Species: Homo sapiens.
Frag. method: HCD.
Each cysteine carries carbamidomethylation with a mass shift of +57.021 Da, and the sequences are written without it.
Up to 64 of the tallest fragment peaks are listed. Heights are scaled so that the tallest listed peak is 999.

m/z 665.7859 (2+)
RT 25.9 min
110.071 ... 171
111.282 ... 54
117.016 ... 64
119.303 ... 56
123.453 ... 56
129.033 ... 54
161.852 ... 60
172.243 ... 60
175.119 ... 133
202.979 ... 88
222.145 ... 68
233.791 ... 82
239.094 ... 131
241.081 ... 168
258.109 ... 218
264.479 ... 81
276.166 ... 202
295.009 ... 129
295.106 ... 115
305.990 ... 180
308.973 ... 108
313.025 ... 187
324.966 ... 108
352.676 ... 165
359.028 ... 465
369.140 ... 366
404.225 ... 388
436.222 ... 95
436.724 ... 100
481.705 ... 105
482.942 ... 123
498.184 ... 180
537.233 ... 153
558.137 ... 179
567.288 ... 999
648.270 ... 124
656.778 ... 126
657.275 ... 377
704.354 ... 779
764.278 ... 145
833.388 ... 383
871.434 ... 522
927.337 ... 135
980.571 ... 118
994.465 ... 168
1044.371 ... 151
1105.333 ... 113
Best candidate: [Gln->pyro-Glu]-QEQEEHYQTR
Estimated probability: 0.99
Chemical formula: C55H79N17O22 | Precursor mass error: -1.0 ppm | Explained intensity: 56% | Bond coverage: 8 of 9 | Source protein: Chondroitin sulfate N-acetylgalactosaminyltransferase 2 (CSGALNACT2, Q8N6G5) | Residues: 62-71 | Protein's organism: Homo sapiens | Order not shown by the fragments: Q1-E2
Fragment ions:
110.071 ... 171 <immonium H>
111.282 ... 54 <unknown>
117.016 ... 64 <unknown>
119.303 ... 56 <unknown>
123.453 ... 56 <unknown>
129.033 ... 54 <unknown>
161.852 ... 60 <unknown>
172.243 ... 60 <unknown>
175.119 ... 133 <y(1)>
202.979 ... 88 <unknown>
222.145 ... 68 <unknown>
233.791 ... 82 <unknown>
239.094 ... 131 <unknown>
241.081 ... 168 <b(2)>
258.109 ... 218 <internal EQ>
264.479 ... 81 <unknown>
276.166 ... 202 <y(2)>
295.009 ... 129 <unknown>
295.106 ... 115 <unknown>
305.990 ... 180 <unknown>
308.973 ... 108 <unknown>
313.025 ... 187 <unknown>
324.966 ... 108 <unknown>
352.676 ... 165 <y(5)(2+)>
359.028 ... 465 <unknown>
369.140 ... 366 <b(3)>
404.225 ... 388 <y(3)>
436.222 ... 95 <unknown>
436.724 ... 100 <unknown>
481.705 ... 105 <unknown>
482.942 ... 123 <unknown>
498.184 ... 180 <b(4)>
537.233 ... 153 <y(8)-17(2+)>
558.137 ... 179 <unknown>
567.288 ... 999 <y(4)>
648.270 ... 124 <unknown>
656.778 ... 126 <parent-18(2+)>
657.275 ... 377 <parent-17(2+)>
704.354 ... 779 <y(5)>
764.278 ... 145 <b(6)>
833.388 ... 383 <y(6)>
871.434 ... 522 <unknown>
927.337 ... 135 <b(7)>
980.571 ... 118 <unknown>
994.465 ... 168 <unknown>
1044.371 ... 151 <unknown>
1105.333 ... 113 <unknown>